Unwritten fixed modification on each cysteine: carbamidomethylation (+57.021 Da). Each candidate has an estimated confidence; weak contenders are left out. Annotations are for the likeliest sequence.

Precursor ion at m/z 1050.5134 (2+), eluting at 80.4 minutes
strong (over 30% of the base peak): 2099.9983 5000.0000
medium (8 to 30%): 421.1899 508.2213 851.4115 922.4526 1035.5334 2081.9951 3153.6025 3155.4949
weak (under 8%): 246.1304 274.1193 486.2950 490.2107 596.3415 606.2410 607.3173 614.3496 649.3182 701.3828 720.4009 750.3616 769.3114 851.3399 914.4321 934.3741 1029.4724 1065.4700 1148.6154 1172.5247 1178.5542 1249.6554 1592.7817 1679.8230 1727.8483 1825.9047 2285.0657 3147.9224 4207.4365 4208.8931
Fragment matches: {"649.3182": "y7+", "750.3616": "y8+", "851.4115": "y9+", "922.4526": "y10+", "1035.5334": "y11+", "1148.6154": "y12+", "1249.6554": "y13+", "1592.7817": "y16+", "1679.8230": "y17+", "274.1193": "b2+", "421.1899": "b3+", "508.2213": "b4+", "851.3399": "b7+", "1065.4700": "b9+", "1178.5542": "b10+", "490.2107": "b4-H2O+", "934.3741": "b8-H2O+", "246.1304": "a2+", "2099.9983": "prec+"}
Match: CLFSPDMTLLATTSADGTAK
Estimated confidence: 99%
Other possibilities: none close
Formula: C89H146N22O32S2
Calculated monoisotopic mass: 2098.9915 Da
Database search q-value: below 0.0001
Order not shown by the fragments: C1-L2, P5-M7, S14-K20

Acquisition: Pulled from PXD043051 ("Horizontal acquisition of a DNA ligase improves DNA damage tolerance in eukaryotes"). The sample was taken from Adineta vaga. Experimental condition: material: whole animal soluble protein extract. The protein sample was treated with trypsin for digestion. Instrument = timsTOF Pro.